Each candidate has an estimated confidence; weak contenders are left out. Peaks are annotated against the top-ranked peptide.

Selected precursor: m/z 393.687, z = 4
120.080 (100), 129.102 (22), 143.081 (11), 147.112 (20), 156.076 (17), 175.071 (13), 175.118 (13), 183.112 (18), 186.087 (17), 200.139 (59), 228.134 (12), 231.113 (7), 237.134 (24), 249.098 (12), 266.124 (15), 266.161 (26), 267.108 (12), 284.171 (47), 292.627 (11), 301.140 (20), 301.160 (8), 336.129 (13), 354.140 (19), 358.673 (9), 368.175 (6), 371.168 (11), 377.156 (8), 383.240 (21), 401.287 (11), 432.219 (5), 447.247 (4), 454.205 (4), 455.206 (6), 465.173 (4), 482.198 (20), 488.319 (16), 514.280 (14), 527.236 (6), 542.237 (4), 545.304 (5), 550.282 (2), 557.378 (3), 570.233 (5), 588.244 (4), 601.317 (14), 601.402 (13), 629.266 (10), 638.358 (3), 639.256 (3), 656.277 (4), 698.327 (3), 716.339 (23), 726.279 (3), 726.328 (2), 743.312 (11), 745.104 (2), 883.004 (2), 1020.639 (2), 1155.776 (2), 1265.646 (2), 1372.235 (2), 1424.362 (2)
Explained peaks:
y1+: 147.112
y2+: 284.171
y3+: 383.240
y4+: 514.280
y5+: 601.317
y5++: 301.160
y6+: 716.339
y6++: 358.673
b3+: 354.140
b4+: 482.198
b5+: 629.266
b6+: 743.312
y1-H2O+: 129.102
y2-H2O+: 266.161
y6-H2O+: 698.327
b3-H2O+: 336.129
b4-NH3+: 465.173
b6-NH3+: 726.279
a4+: 454.205
int NI-CO: 200.139
int NI: 228.134
int VH: 237.134
int EH-H2O: 249.098
int HQ: 266.124
int EH: 267.108
int MVH: 368.175
int SMVH: 455.206
int HQFN: 527.236
int EHQF: 542.237
imm. F: 120.080
Best candidate: SEHQFNIDSMVHK [99%]
Elemental formula: C67H102N20O22S; Monoisotopic mass: 1570.7198 Da; Matched intensity: 69%; Bonds covered: 10 of 12; Source protein: Protein arginine N-methyltransferase 3 (PRMT3, O60678); Residues: 69-81; Measured neutral mass: 1570.719 Da

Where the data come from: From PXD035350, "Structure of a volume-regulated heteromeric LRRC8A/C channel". Species listed for the study: Homo sapiens and Mus musculus. Protease for the digest: trypsin. Instrument | Orbitrap Exploris 480.